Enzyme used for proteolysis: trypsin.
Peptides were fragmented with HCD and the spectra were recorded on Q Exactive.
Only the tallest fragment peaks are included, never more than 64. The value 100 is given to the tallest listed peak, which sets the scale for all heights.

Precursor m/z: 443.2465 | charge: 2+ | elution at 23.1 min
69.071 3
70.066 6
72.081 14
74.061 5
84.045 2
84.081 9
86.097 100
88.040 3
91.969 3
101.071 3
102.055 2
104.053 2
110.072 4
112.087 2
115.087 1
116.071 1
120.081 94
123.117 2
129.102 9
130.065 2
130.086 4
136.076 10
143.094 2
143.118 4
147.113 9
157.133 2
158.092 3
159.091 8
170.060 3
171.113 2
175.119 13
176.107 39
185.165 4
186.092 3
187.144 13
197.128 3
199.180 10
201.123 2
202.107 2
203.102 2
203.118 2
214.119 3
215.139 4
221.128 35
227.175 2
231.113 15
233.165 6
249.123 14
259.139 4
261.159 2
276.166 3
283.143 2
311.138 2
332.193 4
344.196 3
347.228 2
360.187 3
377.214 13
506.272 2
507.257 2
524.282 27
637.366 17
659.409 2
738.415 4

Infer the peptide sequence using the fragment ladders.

The precursor ion (m/z 443.2465, charge 2+) has a neutral mass of 884.478 Da.

y ladder, read from the C-terminal end, beginning with water plus a proton (19.018):
y1 175.119: +156.101 = R
y2 276.166: +101.047 = T
y3 377.214: +101.048 = T
y4 524.282: +147.068 = F
y5 637.366: +113.084 = L/I
y6 738.415: +101.049 = T
Last y -> MH+ (whole peptide): 147.07 = F

Assigned peptide FTIFTTR, theoretical mass 884.476 Da. Caveat: nothing in these steps tells L from I.

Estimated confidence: very high, 99%
Fragment assignments: immonium L/I = 86.10, immonium F = 120.08, a2 = 221.13, y4 = 524.28, y5 = 637.37, b2-18 = 231.11, b2 = 249.12, int(TI-28) = 187.14, y3 = 377.21, y1 = 175.12, int(IF-28) = 233.17, immonium T = 74.06, y6 = 738.42, y2-17 = 259.14, int(TI) = 215.14, int(TI-18) = 197.13, b3-18 = 344.20, y3-17 = 360.19, y2 = 276.17, y1-17 = 158.09, int(IF) = 261.16, immonium R-17 = 112.09, int(TT) = 203.10, y4-18 = 506.27, y4-17 = 507.26